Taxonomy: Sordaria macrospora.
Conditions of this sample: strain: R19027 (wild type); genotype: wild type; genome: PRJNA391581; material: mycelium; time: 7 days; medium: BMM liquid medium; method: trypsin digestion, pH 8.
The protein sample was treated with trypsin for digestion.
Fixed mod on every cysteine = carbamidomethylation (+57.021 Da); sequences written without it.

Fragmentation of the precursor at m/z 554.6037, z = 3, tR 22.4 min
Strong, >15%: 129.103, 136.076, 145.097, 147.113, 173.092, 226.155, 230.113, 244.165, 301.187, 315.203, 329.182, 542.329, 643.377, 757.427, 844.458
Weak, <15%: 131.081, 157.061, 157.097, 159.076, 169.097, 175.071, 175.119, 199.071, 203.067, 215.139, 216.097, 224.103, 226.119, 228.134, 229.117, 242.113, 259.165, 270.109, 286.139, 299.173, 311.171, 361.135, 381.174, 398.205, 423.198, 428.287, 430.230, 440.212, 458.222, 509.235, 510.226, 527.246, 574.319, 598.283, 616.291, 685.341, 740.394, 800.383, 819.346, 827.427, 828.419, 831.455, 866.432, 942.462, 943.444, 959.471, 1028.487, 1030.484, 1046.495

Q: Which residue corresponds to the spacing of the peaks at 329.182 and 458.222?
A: The difference is 129.040, which corresponds to glutamate (E), residue mass 129.043.

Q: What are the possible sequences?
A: TAGVESASDSNTNLAPK [very high, 99%]

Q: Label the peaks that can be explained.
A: 129.103 y1-H2O, 131.081 internal SA-CO, 145.097 a2, 147.113 y1, 157.097 internal GV, 159.076 internal SA, 169.097 internal AP, 173.092 b2, 175.071 internal SD-CO, 203.067 internal SD, 216.097 internal NT, 226.155 y2-H2O, 228.134 internal NL, 229.117 internal VE, 230.113 b3, 244.165 y2, 286.139 internal GVE, 299.173 internal NLA, 301.187 a4, 311.171 b4-H2O, 315.203 y3, 329.182 b4, 361.135 internal SASD, 428.287 y4, 430.230 a5, 440.212 b5-H2O, 458.222 b5, 527.246 b6-H2O, 542.329 y5, 598.283 b7-H2O, 616.291 b7, 643.377 y6, 740.394 y7-NH3, 757.427 y7, 827.427 y8-NH3, 844.458 y8, 959.471 y9

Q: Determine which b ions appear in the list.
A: b2, b3, b4, b5 and b7.

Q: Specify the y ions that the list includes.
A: y1, y2, y3, y4, y5, y6, y7, y8 and y9.

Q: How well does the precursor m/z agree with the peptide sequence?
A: Against the calculated m/z of 554.6041, the error is -0.7 ppm.

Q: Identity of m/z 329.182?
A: You are looking at b4 at m/z 329.182, which corresponds to the first 4 residues (TAGV), charge 1+.